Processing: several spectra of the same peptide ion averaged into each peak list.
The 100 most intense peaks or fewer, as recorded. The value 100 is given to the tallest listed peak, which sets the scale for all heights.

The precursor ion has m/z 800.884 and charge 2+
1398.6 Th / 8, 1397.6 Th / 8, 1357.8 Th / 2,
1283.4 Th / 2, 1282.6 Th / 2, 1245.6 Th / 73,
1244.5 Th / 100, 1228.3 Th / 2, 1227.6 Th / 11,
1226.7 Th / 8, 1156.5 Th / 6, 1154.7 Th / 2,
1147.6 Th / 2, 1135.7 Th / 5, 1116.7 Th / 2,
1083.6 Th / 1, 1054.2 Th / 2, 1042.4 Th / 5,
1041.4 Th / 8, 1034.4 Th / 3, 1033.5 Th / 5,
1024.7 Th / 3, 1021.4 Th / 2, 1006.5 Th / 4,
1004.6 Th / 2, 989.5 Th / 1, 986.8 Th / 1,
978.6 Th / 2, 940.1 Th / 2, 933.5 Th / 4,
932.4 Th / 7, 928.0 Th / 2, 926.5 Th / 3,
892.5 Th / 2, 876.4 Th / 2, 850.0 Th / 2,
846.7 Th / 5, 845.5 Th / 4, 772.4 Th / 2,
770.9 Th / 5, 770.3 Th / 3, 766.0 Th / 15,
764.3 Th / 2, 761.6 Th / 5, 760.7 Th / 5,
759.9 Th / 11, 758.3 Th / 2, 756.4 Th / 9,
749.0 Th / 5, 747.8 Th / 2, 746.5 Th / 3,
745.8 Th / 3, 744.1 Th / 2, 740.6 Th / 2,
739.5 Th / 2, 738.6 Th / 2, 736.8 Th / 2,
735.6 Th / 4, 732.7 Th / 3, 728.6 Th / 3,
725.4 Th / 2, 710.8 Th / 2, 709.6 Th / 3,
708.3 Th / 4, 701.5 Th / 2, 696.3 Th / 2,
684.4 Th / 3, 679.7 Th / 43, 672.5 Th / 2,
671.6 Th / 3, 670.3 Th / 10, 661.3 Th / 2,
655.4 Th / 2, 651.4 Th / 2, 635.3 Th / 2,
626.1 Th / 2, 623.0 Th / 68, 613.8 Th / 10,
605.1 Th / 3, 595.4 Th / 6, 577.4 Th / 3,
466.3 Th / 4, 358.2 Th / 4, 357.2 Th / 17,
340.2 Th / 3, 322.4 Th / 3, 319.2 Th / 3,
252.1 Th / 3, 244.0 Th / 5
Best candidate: NEIPNTSHLEFDGK
Confidence: 99%
Elemental formula: C69H105N19O25
Monoisotopic mass: 1599.7529 Da
Matched intensity: 69%
Backbone bonds with an ion: 11 of 13
Protein's organism: Schizosaccharomyces pombe
Stretches of unproven order: N1-E2, G13-K14
Labelled peaks: y_3 319.2, y_4 466.3, y_5 595.4, y_6 708.3, y_7 845.5, y_8 932.4, y_9 1033.5, y_10 1147.6, y_11 1244.5, y_11^2 623.0, y_12 1357.8, y_12^2 679.7, b_2 244.0, b_3 357.2, b_7 756.4, b_9 1006.5, b_11 1282.6, b_12 1397.6, y_11-NH3 1227.6, y_11-H2O^2 613.8, y_12-H2O^2 670.3, b_3-NH3 340.2, b_8-NH3 876.4, b_9-NH3 989.5, b_3 M+1 358.2, y_8 M+1 933.5, y_9 M+1 1034.4, y_11 M+1 1245.6, b_11 M+1 1283.4, b_12 M+1 1398.6

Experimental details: Sample source (organism): Schizosaccharomyces pombe. Fragmentation method: CID. Expect fragment mass errors of up to 0.5 m/z.